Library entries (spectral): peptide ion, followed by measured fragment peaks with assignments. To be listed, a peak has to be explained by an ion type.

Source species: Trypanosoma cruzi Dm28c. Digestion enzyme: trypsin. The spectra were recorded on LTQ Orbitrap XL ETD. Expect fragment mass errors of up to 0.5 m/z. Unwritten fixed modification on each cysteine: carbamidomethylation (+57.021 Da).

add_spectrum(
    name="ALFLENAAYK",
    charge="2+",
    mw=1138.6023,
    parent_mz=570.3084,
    ms2=[(310.2, 13.5, "y2"), (314.2, 3.0, "b3-H2O"), (332.2, 25.0, "b3"), (381.2, 9.2, "y3"), (417.4, 7.2, "a4"), (445.4, 6.9, "b4"), (452.2, 6.8, "y4"), (478.4, 100.0, "y8 2+"), (695.4, 73.1, "y6"), (696.5, 22.7, "y6 isotope"), (759.4, 4.5, "b7"), (808.4, 39.1, "y7"), (809.4, 20.6, "y7 isotope"), (813.4, 4.0, "b8-NH3"), (830.6, 4.9, "b8"), (955.5, 54.6, "y8"), (956.5, 25.3, "y8 isotope"), (993.6, 5.5, "b9"), (994.6, 3.9, "b9 isotope")]
)
Confidence: very strong

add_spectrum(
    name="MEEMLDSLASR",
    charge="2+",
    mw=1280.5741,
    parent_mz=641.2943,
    ms2=[(233.2, 13.2, "a2"), (261.1, 27.7, "b2"), (333.2, 21.1, "y3"), (390.2, 43.6, "b3"), (391.2, 5.4, "b3 isotope"), (446.3, 19.0, "y4"), (493.3, 6.0, "a4"), (503.3, 7.7, "b4-H2O"), (511.3, 7.0, "y9 2+"), (521.2, 26.6, "b4"), (522.3, 5.7, "b4 isotope"), (533.4, 56.4, "y5"), (534.4, 14.9, "y5 isotope"), (648.4, 100.0, "y6"), (649.4, 20.5, "y6 isotope"), (743.6, 4.7, "y7-H2O"), (749.3, 17.7, "b6"), (750.4, 5.2, "b6 isotope"), (761.4, 88.1, "y7"), (762.4, 25.9, "y7 isotope"), (836.3, 10.5, "b7"), (892.5, 45.5, "y8"), (893.5, 20.9, "y8 isotope"), (931.4, 5.4, "b8-H2O"), (949.5, 7.8, "b8"), (950.4, 5.1, "b8 isotope"), (1003.5, 7.0, "y9-H2O"), (1020.5, 7.3, "b9"), (1021.5, 78.6, "y9"), (1022.5, 30.1, "y9 isotope"), (1150.6, 8.3, "y10")]
)
Confidence: very strong

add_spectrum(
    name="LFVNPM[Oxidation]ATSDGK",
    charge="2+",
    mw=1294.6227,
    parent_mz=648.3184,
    ms2=[(233.2, 17.6, "a2"), (261.1, 20.8, "b2"), (360.2, 15.5, "b3"), (406.3, 15.3, "y4"), (474.4, 10.3, "b4"), (518.4, 11.5, "y10 2+"), (571.3, 12.0, "b5"), (822.4, 100.0, "y8"), (823.5, 24.1, "y8 isotope"), (936.5, 41.3, "y9"), (937.5, 14.0, "y9 isotope"), (1035.5, 31.9, "y10"), (1036.6, 16.3, "y10 isotope")]
)
Confidence: very strong

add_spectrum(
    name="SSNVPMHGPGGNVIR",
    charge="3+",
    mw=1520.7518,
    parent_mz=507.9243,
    ms2=[(289.2, 3.4, "b3"), (388.1, 13.8, "b4"), (389.2, 1.5, "b4 isotope"), (568.0, 100.0, "y11 2+"), (617.6, 9.6, "y12 2+"), (674.5, 37.4, "y13 2+ or b14 2+"), (718.0, 2.6, "y14 2+")]
)
Confidence: very strong

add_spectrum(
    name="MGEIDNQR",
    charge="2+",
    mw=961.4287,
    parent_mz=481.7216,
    ms2=[(189.0, 11.9, "b2"), (300.1, 7.8, "b3-H2O"), (303.2, 11.2, "y2"), (318.1, 56.7, "b3"), (416.3, 9.3, "y7 2+"), (417.2, 38.4, "y3"), (418.2, 11.7, "y3 isotope"), (431.2, 19.4, "b4"), (432.4, 7.3, "b4 isotope"), (532.2, 100.0, "y4"), (533.2, 23.5, "y4 isotope"), (546.2, 10.5, "b5"), (645.3, 77.6, "y5"), (646.3, 24.0, "y5 isotope"), (774.3, 20.7, "y6"), (831.3, 49.1, "y7"), (832.3, 23.5, "y7 isotope")]
)
Confidence: very strong